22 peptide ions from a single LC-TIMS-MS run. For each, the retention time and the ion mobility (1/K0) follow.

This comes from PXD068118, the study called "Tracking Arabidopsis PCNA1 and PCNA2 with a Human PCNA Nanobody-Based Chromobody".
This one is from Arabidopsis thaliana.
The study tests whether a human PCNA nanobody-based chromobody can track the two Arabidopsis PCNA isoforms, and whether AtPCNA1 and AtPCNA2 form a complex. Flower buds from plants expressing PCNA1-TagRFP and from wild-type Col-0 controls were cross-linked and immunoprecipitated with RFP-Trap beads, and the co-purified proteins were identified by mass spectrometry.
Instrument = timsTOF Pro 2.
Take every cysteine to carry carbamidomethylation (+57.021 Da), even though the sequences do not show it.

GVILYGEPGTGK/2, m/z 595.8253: 30.5 min, 1/K0 0.906
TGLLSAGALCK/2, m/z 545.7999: 37.8 min, 1/K0 0.871
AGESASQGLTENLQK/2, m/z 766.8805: 20.6 min, 1/K0 1.011
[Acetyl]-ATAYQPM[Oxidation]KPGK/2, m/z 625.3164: 14.2 min, 1/K0 0.935
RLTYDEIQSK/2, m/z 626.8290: 16.6 min, 1/K0 0.937
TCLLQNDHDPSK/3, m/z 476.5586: 15.0 min, 1/K0 0.778
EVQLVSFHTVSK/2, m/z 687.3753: 37.0 min, 1/K0 0.995
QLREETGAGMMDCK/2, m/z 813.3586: 16.1 min, 1/K0 1.054
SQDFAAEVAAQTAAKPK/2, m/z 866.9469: 31.2 min, 1/K0 1.222
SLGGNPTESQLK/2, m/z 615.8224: 17.2 min, 1/K0 0.924
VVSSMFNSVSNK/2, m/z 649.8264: 30.1 min, 1/K0 0.934
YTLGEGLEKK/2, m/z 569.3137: 20.8 min, 1/K0 0.925
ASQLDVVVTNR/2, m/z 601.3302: 27.8 min, 1/K0 0.917
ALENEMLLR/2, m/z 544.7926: 40.5 min, 1/K0 0.876
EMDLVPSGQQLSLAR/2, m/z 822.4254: 54.7 min, 1/K0 1.065
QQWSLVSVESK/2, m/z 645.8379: 42.8 min, 1/K0 0.943
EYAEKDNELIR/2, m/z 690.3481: 17.4 min, 1/K0 0.972
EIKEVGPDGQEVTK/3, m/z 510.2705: 14.5 min, 1/K0 0.765
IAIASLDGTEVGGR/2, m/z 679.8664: 41.4 min, 1/K0 0.966
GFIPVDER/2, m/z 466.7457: 31.6 min, 1/K0 0.830
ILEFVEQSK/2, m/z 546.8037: 37.7 min, 1/K0 0.876
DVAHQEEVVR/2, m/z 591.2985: 13.4 min, 1/K0 0.929